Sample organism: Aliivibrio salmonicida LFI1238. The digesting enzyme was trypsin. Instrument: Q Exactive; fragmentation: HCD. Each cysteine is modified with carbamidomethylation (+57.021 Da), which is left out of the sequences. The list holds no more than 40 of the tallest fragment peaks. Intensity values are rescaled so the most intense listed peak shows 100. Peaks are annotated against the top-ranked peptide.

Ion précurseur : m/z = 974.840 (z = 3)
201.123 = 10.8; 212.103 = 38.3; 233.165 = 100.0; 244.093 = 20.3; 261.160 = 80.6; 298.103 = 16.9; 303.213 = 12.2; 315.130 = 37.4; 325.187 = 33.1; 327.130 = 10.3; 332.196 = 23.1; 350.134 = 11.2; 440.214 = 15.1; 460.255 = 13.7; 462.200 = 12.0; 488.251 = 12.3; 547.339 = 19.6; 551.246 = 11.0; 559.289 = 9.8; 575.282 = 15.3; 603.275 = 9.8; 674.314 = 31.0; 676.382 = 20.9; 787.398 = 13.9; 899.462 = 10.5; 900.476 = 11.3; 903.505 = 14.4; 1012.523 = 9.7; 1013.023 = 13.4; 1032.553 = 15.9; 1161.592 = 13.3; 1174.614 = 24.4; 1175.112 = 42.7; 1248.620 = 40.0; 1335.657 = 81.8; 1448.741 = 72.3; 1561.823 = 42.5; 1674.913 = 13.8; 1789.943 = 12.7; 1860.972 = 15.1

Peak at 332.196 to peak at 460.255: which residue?
Here the gap is 128.059, a match for glutamine (Q) with its residue mass of 128.059.

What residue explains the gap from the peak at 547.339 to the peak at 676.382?
Spacing 129.043 -> glutamate (E), residue mass 129.043.

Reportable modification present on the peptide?
No reportable modification.

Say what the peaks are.
  201.123 internal LS
  212.103 internal PN
  233.165 a2
  244.093 internal QD
  261.160 b2
  303.213 y2
  315.130 internal AQD
  325.187 internal PNL
  327.130 internal DPN
  332.196 b3
  350.134 internal YAD
  440.214 internal DPNL
  460.255 b4
  462.200 internal FAQD
  488.251 internal PNLY
  547.339 y4
  559.289 internal PNLYA
  575.282 b5
  674.314 internal PNLYAD
  676.382 y5
  899.462 b8
  903.505 y7
  1012.523 y17++
  1013.023 y17++ 13C
  1032.553 y8
  1161.592 y9
  1174.614 y20++
  1175.112 y20++ 13C
  1248.620 y10
  1335.657 y11
  1448.741 y12
  1561.823 y13
  1674.913 y14
  1789.943 y15
  1860.972 y16

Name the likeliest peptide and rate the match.
LFAQDPNLYADIILSSEENIEMIKR (confidence 99%)

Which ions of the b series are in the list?
b2, b3, b4, b5 and b8.

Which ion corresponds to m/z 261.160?
What appears at m/z 261.160 is b2, namely the first 2 residues (LF), charge 1+.